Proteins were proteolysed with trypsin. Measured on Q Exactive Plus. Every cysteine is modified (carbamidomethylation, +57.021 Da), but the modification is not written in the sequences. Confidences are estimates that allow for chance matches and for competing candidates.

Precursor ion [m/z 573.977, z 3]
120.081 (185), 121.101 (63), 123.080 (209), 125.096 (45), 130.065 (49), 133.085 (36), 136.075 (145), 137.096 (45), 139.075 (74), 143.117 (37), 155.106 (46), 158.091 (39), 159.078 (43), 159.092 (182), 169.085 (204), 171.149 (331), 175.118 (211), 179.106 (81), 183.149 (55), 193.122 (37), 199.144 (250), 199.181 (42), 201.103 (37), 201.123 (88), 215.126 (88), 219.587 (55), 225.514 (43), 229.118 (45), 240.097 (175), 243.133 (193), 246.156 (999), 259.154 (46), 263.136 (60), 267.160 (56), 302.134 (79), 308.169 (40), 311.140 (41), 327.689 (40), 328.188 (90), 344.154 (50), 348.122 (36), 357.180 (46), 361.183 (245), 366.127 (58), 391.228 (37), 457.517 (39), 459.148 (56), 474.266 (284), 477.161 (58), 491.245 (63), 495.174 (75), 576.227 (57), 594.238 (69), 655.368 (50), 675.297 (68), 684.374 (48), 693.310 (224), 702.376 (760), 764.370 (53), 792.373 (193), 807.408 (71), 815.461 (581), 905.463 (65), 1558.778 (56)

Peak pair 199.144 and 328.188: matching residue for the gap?
Observed difference: 129.044. Matching residue: glutamate (E). Residue mass: 129.043.

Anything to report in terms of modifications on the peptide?
No, none.

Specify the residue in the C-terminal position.
Arginine, written R.

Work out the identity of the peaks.
246.156 = y(2), 702.376 = y(6), 815.461 = y(7), 171.149 = a(2), 474.266 = y(4), 199.144 = b(2), 361.183 = y(3), 693.310 = b(6), 175.118 = y(1), 792.373 = b(7), 243.133 = internal-LE, 136.075 = Imm-Y, 328.188 = b(3), 201.123 = internal-VE-CO, 302.134 = internal-SDV, 495.174 = internal-EYSD, 675.297 = b(6)-H2O, 905.463 = b(8), 491.245 = b(4), 366.127 = internal-YSD, 344.154 = y(3)-NH3, 684.374 = y(6)-H2O, 229.118 = internal-VE, 158.091 = y(1)-NH3, 348.122 = internal-YSD-H2O

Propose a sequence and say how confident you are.
1. VVEYSDVILEVLDAR - 99%

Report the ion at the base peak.
The peak at m/z 246.156 comes from y(2), that is, the last 2 residues (AR), charge 1+.

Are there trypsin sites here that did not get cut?
No missed cleavages.

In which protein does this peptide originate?
Guanine nucleotide-binding protein-like 3-like protein (Gnl3l, Q6PGG6), residues 124 to 138.